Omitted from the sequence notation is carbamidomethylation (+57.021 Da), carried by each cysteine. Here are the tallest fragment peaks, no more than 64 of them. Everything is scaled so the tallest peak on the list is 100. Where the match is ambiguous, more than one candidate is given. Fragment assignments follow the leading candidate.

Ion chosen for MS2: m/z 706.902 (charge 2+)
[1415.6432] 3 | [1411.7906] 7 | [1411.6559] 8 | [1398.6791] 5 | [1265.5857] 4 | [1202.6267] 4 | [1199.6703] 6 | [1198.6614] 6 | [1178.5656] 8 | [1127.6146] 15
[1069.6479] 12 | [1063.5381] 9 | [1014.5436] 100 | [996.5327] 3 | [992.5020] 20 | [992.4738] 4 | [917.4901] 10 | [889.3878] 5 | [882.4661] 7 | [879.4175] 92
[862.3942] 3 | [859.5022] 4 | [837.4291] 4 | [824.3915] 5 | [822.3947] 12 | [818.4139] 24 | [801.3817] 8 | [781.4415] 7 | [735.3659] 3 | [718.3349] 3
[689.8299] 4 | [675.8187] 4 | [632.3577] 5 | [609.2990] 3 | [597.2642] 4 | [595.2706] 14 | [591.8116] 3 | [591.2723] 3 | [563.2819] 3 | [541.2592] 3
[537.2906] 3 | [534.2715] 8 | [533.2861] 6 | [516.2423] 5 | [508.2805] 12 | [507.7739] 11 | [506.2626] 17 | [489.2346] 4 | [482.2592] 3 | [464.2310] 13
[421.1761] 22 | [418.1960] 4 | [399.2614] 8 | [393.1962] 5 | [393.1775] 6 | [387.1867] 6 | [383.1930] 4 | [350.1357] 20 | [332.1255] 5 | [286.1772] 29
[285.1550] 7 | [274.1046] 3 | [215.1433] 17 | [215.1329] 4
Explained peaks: {"533.2861": "y4", "632.3577": "y5 +V", "818.4139": "y7 +GE", "917.4901": "y8 +V", "1014.5436": "y9 +P", "507.7739": "y9^2+", "1127.6146": "y10 +L", "1198.6614": "y11 +A", "286.1772": "b3 +TLA", "399.2614": "b4 +L", "781.4415": "b8", "801.3817": "y7-NH3", "996.5327": "y9-H2O", "383.1930": "internal PVGE", "482.2592": "internal PVGEV", "508.2805": "y9^2+ 13C", "1199.6703": "y11 13C"}
ID: TLALPVGEVMLNR [0.99]
Mods: none | Molecular formula: C62H109N17O18S | Backbone bonds with an ion: 7 of 12 | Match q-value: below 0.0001 | Order not shown by the fragments: T1-L2, G7-E8, M10-R13
Further peaks fit a co-eluting peptide: FSDAIGNIMASMR, 2+, precursor 706.84. Ions: b3 350.1357, y4 464.2310, y5 595.2706, y7 822.3947, y8 879.4175, y9 992.5020, y10 1063.5381, y11 1178.5656

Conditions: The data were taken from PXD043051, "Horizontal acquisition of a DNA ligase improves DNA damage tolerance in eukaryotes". The sample was taken from Adineta vaga. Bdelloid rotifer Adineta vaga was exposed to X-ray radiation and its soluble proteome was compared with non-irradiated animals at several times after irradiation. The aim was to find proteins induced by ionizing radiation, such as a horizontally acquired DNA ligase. Sample conditions: material: whole animal soluble protein extract. The protease here was trypsin. MS/MS acquired on timsTOF Pro.